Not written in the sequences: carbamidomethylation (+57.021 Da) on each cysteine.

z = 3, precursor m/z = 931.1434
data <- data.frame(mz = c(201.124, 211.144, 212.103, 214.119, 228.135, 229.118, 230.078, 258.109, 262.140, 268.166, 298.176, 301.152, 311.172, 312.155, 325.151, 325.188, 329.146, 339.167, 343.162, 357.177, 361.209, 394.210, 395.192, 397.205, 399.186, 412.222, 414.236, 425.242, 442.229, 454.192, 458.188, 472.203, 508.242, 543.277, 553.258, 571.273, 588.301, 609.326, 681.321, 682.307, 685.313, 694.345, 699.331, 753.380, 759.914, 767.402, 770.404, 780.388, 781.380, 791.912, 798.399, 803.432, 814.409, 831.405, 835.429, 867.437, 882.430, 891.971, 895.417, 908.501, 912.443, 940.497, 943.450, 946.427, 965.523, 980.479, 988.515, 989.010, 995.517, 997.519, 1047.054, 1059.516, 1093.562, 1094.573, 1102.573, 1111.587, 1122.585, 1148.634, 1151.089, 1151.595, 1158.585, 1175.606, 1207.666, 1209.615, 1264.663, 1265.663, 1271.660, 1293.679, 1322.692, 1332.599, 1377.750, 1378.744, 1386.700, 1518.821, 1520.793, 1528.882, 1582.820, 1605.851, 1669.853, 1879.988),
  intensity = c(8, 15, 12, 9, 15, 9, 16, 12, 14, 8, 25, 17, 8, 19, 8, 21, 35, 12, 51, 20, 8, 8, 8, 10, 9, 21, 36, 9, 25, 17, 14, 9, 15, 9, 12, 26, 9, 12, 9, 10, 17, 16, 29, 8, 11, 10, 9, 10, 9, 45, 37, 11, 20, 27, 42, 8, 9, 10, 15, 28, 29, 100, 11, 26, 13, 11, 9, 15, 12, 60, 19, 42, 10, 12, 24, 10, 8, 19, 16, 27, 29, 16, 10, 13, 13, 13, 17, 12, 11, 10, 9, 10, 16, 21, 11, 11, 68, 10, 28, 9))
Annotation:
201.124 internal-LS
211.144 internal-PL
212.103 internal-NP
214.119 internal-VN
228.135 b3
229.118 internal-VE
230.078 internal-GGD
258.109 internal-EQ
262.140 y2
298.176 internal-PLS
311.172 internal-VNP
312.155 internal-PVD
325.151 b4-18
325.188 internal-NPL
339.167 y6-17^2
343.162 b4
357.177 internal-VEQ
361.209 y3
399.186 internal-SPVD
412.222 internal-NPLS
414.236 a5
425.242 internal-PVDL
442.229 b5
472.203 internal-DVEQ
508.242 y4
543.277 a6
553.258 b6-18
571.273 b6
609.326 internal-PLSPVD
681.321 b7-18
682.307 b7-17
694.345 y6
699.331 b7
759.914 y14-64^2
767.402 y7-64
770.404 a8
780.388 b8-18
781.380 b8-17
791.912 y14^2
798.399 b8
803.432 y15-64^2
831.405 y7
835.429 y15^2
882.430 y8-64
891.971 y16^2
895.417 b9-17
912.443 b9
940.497 y17^2
946.427 y8
965.523 y18-64^2
988.515 y18-18^2
989.010 y18-17^2
995.517 y9-64
997.519 y18^2
1047.054 y19^2
1059.516 y9
1094.573 a11
1102.573 y20-17^2
1122.585 b11
1158.585 y10
1175.606 y21^2
1209.615 b12
1271.660 y11
1386.700 y12
1518.821 y14-64
1582.820 y14
1605.851 y15-64
1669.853 y15
1879.988 y17
Putative IDs:
* LGGDVEQVNPLSPVDLVIDHSVM(+15.99)VDK: 0.99
Mods: oxidation on M23 | Molecular formula: C121H199N31O42S | Calculated mass: 2790.4110 Da | Precursor mass error: -0.9 ppm | Backbone bonds with an ion: 20 of 25 | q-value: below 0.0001 | Source protein: Aconitate hydratase (acnA, A0A6L9JSY9) | Location: 110-135 | Organism: Photorhabdus laumondii
Probably mixed in: VDNYPTYVNTGFVDAEVLKDYIEK/3 at m/z 931.46, with b3 329.146, y7 908.501, y10 1207.666, y11 1322.692

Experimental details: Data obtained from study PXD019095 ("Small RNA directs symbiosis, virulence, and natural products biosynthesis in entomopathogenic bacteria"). Biological source: Photorhabdus laumondii. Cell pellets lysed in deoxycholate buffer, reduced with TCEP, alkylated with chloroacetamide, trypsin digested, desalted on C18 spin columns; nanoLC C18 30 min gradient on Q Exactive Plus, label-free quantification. The proteins had been digested by trypsin.